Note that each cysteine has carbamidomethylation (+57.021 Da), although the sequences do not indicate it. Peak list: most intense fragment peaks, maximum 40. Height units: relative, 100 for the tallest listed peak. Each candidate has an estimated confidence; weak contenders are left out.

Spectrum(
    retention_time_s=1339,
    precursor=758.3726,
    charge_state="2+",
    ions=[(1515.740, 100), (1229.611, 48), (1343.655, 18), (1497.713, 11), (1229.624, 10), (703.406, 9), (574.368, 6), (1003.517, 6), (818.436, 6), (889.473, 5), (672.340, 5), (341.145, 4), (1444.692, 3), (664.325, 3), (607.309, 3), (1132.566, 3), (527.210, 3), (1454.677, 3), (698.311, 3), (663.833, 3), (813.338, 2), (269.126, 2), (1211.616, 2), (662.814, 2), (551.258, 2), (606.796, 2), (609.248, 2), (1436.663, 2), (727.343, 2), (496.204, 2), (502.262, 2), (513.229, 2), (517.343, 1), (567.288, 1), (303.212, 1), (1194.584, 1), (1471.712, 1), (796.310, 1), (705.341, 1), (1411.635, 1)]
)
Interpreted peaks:
- y2 +RK, 303.212
- y4 +TI, 517.343
- y5 +G, 574.368
- y6 +E, 703.406
- y7 +D, 818.436
- y8 +A, 889.473
- y9 +N, 1003.517
- y9 2+, 502.262
- y10 +E, 1132.566
- y11 +P, 1229.611
- y12 +N, 1343.655
- y13 +T, 1444.692
- b5, 513.229
- b7 +NA, 698.311
- b8 +D, 813.338
- y11-NH3 2+, 606.796
- b3-H2O, 269.126
- b5-NH3, 496.204
- b8-NH3, 796.310
- parent, 1515.740
- internal-NPE, 341.145
- internal-PENAD, 527.210
Top candidate: ATNPENADEGTIRK (99%)
Monoisotopic mass: 1514.7325 Da | Precursor error: -1.2 ppm | Bonds covered: 11 of 13 | Protein: Nucleoside diphosphate kinase (ndk, B8GW43) | Precursor neutral mass: 1514.731 Da | Cleavage: one end was not made by the enzyme

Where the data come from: The sample material stems from Caulobacter vibrioides NA1000. Experimental condition: strain: NA1000; material: whole cells. Protein digestion was performed with trypsin. Tandem mass spectra were obtained on timsTOF Pro.